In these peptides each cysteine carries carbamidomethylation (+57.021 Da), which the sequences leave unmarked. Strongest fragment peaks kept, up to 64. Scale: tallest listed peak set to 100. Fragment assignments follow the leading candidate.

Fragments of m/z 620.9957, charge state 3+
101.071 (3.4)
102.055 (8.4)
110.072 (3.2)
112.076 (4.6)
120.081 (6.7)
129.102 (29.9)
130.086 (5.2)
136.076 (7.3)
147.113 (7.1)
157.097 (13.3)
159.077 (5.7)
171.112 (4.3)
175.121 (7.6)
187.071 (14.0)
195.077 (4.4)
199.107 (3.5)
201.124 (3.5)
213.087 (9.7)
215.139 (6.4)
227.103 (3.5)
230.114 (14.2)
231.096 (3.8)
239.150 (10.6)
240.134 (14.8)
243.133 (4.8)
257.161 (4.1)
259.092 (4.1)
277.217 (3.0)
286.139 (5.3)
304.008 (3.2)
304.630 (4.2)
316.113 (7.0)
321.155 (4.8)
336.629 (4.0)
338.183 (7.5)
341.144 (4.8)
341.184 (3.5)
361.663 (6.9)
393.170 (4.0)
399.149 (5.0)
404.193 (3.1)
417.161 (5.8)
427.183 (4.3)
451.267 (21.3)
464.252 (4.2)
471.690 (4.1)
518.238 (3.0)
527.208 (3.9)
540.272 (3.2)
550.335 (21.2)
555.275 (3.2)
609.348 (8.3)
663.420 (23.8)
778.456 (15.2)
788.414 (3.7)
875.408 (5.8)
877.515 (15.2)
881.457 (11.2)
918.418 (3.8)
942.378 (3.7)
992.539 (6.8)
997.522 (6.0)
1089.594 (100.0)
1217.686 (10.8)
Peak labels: y(1) +R = 175.121, y(2) +Y = 338.183, y(3) +I = 451.267, y(4) +V = 550.335, y(5) +L = 663.420, y(6) +D = 778.456, y(7) +V = 877.515, y(8) +D = 992.539, y(9) +P = 1089.594, y(10) +K = 1217.686, y(10)(2+) = 609.348, y(13)(2+) +ETQ = 788.414, y(15)(2+) +GE = 881.457, b(2) +VG = 157.097, b(3) +E = 286.139, y(2)-17 = 321.155, a(2) = 129.102, int GE-28 = 159.077, int GE = 187.071, int PD = 213.087, int TQ = 230.114, int ET = 231.096, int QK = 257.161, int EE = 259.092, int GEE = 316.113, int KPD = 341.184, int GEET = 417.161, int PDVD = 427.183, imm. Q = 101.071, imm. E = 102.055, imm. Y = 136.076
Possible peptides:
1. VGEETQKPDVDLVIYR (99%)
Modifications: none; Chemical formula: C82H133N21O28; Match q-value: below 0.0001; Protein match: BsaWI restriction endonuclease type 2 domain-containing protein (HCBAA847_0387, A0AAI8QGD8); Residues: 124-139; Residues the ladder does not order: E4-Q6

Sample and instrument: The analysed material came from Helicobacter cinaedi CCUG 18818 = ATCC BAA-847. The sample: strain: ATCC BAA-847. The proteins were cleaved with trypsin. Instrument used: Q Exactive HF.